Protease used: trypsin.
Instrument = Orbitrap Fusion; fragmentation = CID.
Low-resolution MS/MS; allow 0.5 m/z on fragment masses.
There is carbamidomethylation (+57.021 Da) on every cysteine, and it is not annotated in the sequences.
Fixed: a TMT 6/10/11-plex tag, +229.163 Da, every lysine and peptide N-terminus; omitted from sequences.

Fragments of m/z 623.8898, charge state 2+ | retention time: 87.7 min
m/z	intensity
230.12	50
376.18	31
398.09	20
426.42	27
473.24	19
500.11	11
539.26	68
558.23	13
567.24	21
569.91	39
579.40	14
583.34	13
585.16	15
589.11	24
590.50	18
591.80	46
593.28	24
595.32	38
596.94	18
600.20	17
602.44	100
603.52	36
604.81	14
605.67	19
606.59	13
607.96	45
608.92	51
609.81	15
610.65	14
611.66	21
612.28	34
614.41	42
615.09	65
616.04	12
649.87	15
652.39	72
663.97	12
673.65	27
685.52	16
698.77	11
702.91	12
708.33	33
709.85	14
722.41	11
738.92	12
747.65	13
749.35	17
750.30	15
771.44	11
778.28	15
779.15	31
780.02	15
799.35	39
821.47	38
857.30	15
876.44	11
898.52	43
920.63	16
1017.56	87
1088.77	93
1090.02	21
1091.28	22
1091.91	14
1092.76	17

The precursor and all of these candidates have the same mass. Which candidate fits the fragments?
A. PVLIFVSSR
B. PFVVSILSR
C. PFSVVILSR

Choice A (PVLIFVSSR).

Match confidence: confident
Peaks accounted for: 595.32 (y5) | 708.33 (y6) | 821.47 (y7) | 920.63 (y8) | 539.26 (b3) | 652.39 (b4) | 799.35 (b5) | 898.52 (b6) | 771.44 (a5) | 615.09 (precursor-H2O²⁺)